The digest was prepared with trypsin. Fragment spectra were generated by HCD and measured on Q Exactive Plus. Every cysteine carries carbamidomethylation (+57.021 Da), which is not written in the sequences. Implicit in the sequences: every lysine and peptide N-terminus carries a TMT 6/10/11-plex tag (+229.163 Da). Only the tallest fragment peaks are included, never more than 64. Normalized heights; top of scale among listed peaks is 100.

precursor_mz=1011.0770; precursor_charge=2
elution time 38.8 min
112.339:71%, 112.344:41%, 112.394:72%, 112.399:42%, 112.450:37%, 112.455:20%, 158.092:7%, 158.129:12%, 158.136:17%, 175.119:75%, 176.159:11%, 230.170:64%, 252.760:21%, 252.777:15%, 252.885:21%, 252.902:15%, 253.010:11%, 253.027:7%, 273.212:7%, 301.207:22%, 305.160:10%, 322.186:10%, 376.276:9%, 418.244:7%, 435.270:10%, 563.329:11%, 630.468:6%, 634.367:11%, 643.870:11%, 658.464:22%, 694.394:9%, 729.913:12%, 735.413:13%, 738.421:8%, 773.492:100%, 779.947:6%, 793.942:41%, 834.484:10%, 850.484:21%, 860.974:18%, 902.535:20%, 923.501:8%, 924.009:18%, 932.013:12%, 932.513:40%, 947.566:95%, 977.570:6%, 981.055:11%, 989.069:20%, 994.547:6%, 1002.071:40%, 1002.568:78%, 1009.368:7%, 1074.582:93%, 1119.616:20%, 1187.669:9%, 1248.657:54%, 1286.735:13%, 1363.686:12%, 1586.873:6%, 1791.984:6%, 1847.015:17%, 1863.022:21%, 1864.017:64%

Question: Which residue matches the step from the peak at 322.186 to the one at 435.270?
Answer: The distance between the peaks is 113.084, which fits the residue mass of leucine or isoleucine (L/I), 113.084.

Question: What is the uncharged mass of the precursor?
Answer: By the relation M = (m/z − 1.00728) × 2, M is 2020.139 Da.

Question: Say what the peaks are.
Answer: 175.119 y(1) +R; 322.186 y(2) +F; 435.270 y(3) +L; 563.329 y(4) +Q; 634.367 y(5) +A; 735.413 y(6) +T; 834.484 y(7) +V; 947.566 y(8) +I; 1119.616 y(10) +GD; 1248.657 y(11) +E; 1363.686 y(12) +D; 860.974 y(13)++ +K; 301.207 b(1) +A; 658.464 b(2) +K; 773.492 b(3) +D; 902.535 b(4) +E; 1074.582 b(6) +GD; 1187.669 b(7) +I; 1286.735 b(8) +V; 643.870 b(8)++; 694.394 b(9)++ +T; 729.913 b(10)++ +A; 1586.873 b(11) +Q; 793.942 b(11)++; 850.484 b(12)++ +L; 1847.015 b(13) +F; 158.092 y(1)-NH3; 305.160 y(2)-NH3; 418.244 y(3)-NH3; 273.212 a(1); 630.468 a(2); 1002.071 p-H2O++; 1002.568 p-NH3++; 230.170 tag ion

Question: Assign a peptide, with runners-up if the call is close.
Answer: AKDEGDIVTAQLFR
Confidence: firm

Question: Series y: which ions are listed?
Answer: y1, y2, y3, y4, y5, y6, y7, y8, y10, y11, y12 and y13.

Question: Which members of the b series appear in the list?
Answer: b1, b2, b3, b4, b6, b7, b8, b9, b10, b11, b12 and b13.

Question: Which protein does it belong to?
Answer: Bacterioferritin (DQK91_04480, A0A6P1ZNE3), residues 111 to 124.